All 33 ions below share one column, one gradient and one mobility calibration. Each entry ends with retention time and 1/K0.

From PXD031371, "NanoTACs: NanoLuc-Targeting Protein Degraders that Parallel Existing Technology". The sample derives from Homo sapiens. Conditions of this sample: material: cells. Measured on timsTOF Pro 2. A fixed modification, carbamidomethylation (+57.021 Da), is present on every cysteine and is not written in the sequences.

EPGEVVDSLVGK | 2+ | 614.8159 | 69.2 min | 0.903
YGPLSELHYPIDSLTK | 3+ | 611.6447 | 91.5 min | 0.791
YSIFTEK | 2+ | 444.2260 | 54.9 min | 0.758
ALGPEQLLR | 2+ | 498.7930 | 69.1 min | 0.823
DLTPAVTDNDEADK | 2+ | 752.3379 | 52.4 min | 0.996
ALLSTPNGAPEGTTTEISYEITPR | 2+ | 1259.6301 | 90.8 min | 1.278
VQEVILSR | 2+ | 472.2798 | 47.4 min | 0.800
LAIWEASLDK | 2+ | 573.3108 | 81.7 min | 0.884
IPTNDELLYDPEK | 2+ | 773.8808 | 74.3 min | 0.994
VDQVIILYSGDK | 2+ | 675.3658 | 75.7 min | 0.934
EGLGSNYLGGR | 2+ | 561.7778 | 54.5 min | 0.837
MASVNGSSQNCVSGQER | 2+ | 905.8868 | 38.4 min | 1.042
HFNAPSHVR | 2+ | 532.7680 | 12.4 min | 0.844
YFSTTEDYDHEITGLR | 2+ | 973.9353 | 75.5 min | 1.128
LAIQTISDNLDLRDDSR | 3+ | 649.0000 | 84.0 min | 0.873
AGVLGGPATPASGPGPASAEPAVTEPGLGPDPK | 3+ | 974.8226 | 85.2 min | 1.138
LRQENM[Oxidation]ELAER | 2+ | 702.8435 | 33.4 min | 0.949
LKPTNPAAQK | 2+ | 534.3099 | 12.4 min | 0.819
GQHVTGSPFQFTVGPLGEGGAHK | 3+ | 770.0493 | 77.6 min | 1.007
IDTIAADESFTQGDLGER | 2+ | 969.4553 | 80.9 min | 1.098
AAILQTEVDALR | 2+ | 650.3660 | 80.3 min | 0.930
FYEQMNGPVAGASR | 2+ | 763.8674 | 57.4 min | 0.987
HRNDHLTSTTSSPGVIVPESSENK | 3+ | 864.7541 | 45.4 min | 0.948
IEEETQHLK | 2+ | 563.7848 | 14.1 min | 0.849
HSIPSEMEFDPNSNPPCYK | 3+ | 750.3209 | 69.5 min | 0.869
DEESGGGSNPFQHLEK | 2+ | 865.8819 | 56.7 min | 1.039
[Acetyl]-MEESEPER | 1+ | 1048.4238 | 44.4 min | 1.406
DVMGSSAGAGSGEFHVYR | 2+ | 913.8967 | 64.0 min | 1.128
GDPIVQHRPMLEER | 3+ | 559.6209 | 46.3 min | 0.800
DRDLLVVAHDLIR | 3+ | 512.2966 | 87.3 min | 0.818
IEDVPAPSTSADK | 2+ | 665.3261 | 46.6 min | 0.918
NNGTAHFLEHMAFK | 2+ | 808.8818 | 64.7 min | 1.051
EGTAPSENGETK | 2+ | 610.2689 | 11.6 min | 0.858